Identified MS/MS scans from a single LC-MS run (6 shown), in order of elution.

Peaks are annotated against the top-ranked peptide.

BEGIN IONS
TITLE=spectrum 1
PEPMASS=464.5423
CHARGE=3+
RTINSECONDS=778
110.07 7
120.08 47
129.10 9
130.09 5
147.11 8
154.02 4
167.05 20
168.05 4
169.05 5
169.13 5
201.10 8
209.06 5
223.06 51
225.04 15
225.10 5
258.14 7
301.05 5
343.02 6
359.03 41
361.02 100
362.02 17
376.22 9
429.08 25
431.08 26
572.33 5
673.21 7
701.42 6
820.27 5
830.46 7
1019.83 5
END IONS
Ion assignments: immonium H = 110.07 | immonium F = 120.08 | y1-H2O = 129.10 | y1-NH3 = 130.09 | y1 = 147.11 | y2-NH3 = 258.14 | y3 = 376.22 | y5 = 572.33 | b7 = 820.27
Sequence: FC[+57.0215]SHC[+57.0215]GAPVTQK (prob. 90%)
Calculated monoisotopic mass: 1390.6122 Da
Mass error: -5.1 ppm
Residues whose order the peaks leave open: F1-A7, P8-V9, T10-Q11

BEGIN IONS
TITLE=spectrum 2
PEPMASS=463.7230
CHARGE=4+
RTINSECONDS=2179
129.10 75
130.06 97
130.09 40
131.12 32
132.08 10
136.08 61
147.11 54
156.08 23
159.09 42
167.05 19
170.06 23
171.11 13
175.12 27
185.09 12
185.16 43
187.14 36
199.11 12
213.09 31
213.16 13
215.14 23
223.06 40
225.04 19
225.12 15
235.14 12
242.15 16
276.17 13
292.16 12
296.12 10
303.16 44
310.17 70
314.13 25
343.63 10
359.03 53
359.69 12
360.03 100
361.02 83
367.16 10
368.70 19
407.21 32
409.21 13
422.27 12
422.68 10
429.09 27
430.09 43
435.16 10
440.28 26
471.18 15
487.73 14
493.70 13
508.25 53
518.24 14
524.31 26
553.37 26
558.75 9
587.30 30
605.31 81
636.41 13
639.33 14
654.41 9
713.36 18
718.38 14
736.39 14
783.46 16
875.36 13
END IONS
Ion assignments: y1-H2O = 129.10 | y1-NH3 = 130.09 | immonium Y = 136.08 | y1 = 147.11 | immonium W = 159.09 | b2-NH3 = 225.12 | b2 = 242.15 | y2-H2O = 292.16 | int. PDT-H2O = 296.12 | y2 = 310.17 | int. PDT = 314.13 | y6-H2O++ = 359.69 | y6++ = 368.70 | y4 = 524.31 | b9++ = 558.75 | y5 = 639.33 | y6-H2O = 718.38 | y6 = 736.39
Sequence: IQGEHHNWNPDTIYK (prob. 90%)
Calculated monoisotopic mass: 1850.8700 Da
Mass error: -3.8 ppm
Residues whose order the peaks leave open: I1-Q2, G3-N9, T12-I13
Likely interfering peptide: KPLTITEPTMTR [z=3] - y1 = 175.12 | y2 = 276.17 | y3 = 407.21 | b4 = 440.28 | y4 = 508.25 | b5 = 553.37 | y5 = 605.31 | b6 = 654.41 | b7 = 783.46

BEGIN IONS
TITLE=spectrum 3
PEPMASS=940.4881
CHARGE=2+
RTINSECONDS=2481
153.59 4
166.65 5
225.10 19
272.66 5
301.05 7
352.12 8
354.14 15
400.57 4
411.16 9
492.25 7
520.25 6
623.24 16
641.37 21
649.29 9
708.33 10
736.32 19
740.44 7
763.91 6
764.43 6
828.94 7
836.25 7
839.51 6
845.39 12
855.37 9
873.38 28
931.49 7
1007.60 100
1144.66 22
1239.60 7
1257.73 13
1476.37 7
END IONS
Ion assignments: b2 = 225.10 | b3 = 354.14 | b4 = 411.16 | b6 = 623.24 | y6 = 641.37 | a7 = 708.33 | b7 = 736.32 | y7 = 740.44 | y15++ = 763.91 | y8 = 839.51 | a8 = 845.39 | b8-H2O = 855.37 | b8 = 873.38 | parent-H2O++ = 931.49 | y10 = 1007.60 | y11 = 1144.66 | b12 = 1239.60 | y12 = 1257.73
Sequence: SHEGPDLHPAVVPLAQGR (prob. 99%)
Calculated monoisotopic mass: 1878.9700 Da
Mass error: -4.5 ppm
Residues whose order the peaks leave open: S1-H2, P5-D6, P9-A10, P13-R18

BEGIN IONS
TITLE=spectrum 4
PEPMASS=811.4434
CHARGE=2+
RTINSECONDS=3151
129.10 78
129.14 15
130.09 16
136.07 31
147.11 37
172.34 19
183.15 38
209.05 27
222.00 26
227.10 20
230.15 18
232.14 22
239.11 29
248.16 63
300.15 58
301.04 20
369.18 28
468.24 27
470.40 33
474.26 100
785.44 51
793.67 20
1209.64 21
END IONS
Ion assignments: y1-H2O = 129.10 | y1-NH3 = 130.09 | y1 = 147.11 | int. PE = 227.10 | y2-H2O = 230.15 | int. HT = 239.11 | y2 = 248.16 | b3 = 300.15 | y4 = 474.26 | y7 = 785.44 | y11 = 1209.64
Sequence: ADIISVHTPLTPETK (prob. 90%)
Calculated monoisotopic mass: 1620.8723 Da
Mass error: -0.0 ppm
Residues whose order the peaks leave open: A1-I3, S5-T8, P9-T11, P12-E13

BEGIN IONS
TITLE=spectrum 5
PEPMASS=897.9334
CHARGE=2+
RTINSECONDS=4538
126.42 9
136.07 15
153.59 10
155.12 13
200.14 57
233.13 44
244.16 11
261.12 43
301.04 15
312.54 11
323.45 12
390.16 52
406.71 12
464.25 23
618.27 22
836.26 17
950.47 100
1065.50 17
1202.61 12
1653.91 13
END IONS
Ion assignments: immonium Y = 136.07 | a2 = 200.14 | int. PY-CO = 233.13 | y2 = 244.16 | int. PY = 261.12 | y4 = 464.25 | int. PYELD = 618.27 | y10 = 950.47 | y11 = 1065.50
Sequence: NIPYELDPGGGAFYGPK (prob. 90%)
Calculated monoisotopic mass: 1793.8625 Da
Mass error: -5.7 ppm
Residues whose order the peaks leave open: N1-L6, P8-F13, Y14-G15, P16-K17

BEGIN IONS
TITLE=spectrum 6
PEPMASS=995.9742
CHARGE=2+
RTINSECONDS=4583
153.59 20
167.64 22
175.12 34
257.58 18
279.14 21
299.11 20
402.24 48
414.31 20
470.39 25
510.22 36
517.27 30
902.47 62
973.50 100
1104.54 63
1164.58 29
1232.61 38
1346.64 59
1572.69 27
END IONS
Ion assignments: y1 = 175.12 | y3 = 402.24 | y4 = 517.27 | y8 = 902.47 | y9 = 973.50 | y10 = 1104.54 | y11 = 1232.61 | y12 = 1346.64 | b15-NH3 = 1572.69
Sequence: ELTDSVNQMAGNLTDQVR (prob. 90%)
Calculated monoisotopic mass: 1989.9426 Da
Mass error: -4.4 ppm
Residues whose order the peaks leave open: E1-V6, G11-T14, Q16-V17

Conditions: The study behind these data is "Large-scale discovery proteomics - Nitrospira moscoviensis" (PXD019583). organism=Nitrospira moscoviensis. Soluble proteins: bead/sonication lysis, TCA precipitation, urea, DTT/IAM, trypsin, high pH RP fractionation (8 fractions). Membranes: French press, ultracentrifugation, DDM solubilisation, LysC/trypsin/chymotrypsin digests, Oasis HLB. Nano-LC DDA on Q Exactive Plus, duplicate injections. Sample details: run type: fraction series; strain: M-1; genome: NZ_CP011801.1; material: cells; medium: NOB mineral salts medium with nitrite; setting: membrane bioreactor, steady state; extract: soluble protein fraction, high pH reversed-phase fractionated; fraction: high pH fraction 4. Proteins were cut into peptides with trypsin.